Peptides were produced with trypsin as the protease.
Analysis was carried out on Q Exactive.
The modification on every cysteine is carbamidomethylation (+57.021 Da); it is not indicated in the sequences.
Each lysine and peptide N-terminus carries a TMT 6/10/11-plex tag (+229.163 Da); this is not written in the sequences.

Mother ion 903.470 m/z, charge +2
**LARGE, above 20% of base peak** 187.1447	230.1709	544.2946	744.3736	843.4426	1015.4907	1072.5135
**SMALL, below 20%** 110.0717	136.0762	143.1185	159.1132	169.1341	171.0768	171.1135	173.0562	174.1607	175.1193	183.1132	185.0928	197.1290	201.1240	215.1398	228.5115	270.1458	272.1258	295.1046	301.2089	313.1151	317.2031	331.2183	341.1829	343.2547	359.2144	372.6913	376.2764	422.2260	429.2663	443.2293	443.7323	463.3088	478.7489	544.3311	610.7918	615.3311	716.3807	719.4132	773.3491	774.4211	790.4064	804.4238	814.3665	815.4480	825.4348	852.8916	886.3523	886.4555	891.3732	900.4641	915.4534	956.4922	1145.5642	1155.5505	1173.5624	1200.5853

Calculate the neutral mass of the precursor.
1804.925 Da; that is (m/z − 1.00728) times 2.

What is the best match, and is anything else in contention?
#1 AQDAEVGDGTTSVTIL (secure, 99%)

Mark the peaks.
744.3736 is b5+, 843.4426 is b6+, 230.1709 is cleaved tag, 1015.4907 is b8+, 544.2946 is b3+, 187.1447 is internal TI-CO, 1072.5135 is b9+, 900.4641 is b7+, 615.3311 is b4+, 1173.5624 is b10+, 716.3807 is a5+, 197.1290 is internal TI-H2O, 215.1398 is internal TI, 1155.5505 is b10-H2O+, 173.0562 is internal GD, 301.2089 is b1+, 825.4348 is b6-H2O+, 272.1258 is internal VGD, 1145.5642 is a10+, 429.2663 is b2+, 183.1132 is internal VT-H2O, 815.4480 is a6+, 201.1240 is internal VT

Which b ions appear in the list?
b1, b2, b3, b4, b5, b6, b7, b8, b9 and b10.

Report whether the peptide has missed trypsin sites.
No.

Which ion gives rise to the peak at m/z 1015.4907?
Identity of m/z 1015.4907: b8+ - the first 8 residues (AQDAEVGD), charge 1+.

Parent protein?
T-complex protein 1 subunit eta (CCT7, P42943), residues 89 to 104.